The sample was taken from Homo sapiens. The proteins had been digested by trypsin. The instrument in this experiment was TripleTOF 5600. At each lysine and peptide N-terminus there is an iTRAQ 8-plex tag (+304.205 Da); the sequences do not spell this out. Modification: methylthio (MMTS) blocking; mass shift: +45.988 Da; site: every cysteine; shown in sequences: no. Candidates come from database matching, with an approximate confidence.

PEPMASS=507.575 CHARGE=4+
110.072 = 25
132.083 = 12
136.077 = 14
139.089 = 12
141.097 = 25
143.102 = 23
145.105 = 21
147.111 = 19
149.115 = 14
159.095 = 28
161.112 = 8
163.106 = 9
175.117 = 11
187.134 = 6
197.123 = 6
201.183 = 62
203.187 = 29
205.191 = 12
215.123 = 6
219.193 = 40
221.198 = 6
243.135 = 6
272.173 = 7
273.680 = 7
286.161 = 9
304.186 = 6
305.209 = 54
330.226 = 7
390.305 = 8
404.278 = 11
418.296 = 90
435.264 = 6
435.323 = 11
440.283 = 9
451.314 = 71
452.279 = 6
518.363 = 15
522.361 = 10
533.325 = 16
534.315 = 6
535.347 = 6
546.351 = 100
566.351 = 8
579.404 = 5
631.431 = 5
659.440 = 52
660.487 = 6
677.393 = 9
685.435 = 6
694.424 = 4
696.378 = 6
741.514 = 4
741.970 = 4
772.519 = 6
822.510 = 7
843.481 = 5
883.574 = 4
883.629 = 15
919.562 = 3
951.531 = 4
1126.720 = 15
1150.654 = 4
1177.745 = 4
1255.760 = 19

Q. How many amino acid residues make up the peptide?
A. Its length is 9 residues.

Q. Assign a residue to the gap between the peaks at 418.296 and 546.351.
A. The difference is 128.055, which corresponds to glutamine (Q), residue mass 128.059.

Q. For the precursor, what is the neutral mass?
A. Multiplying (m/z − 1.00728) by 4 gives a neutral mass of 2026.271 Da.

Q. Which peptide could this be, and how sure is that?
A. IQILEGWKK, probability 0.99

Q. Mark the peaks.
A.
546.351 → b2
418.296 → b1
451.314 → y1
305.209 → whole tag
659.440 → b3
1255.760 → y5
518.363 → a2
883.629 → y2
1126.720 → y4
390.305 → a1
772.519 → b4
535.347 → y3^2+

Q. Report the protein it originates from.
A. NAD(P)H dehydrogenase [quinone] 1 (NQO1, P15559), residues 202 to 210.

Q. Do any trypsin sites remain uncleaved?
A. missed=1; after K8.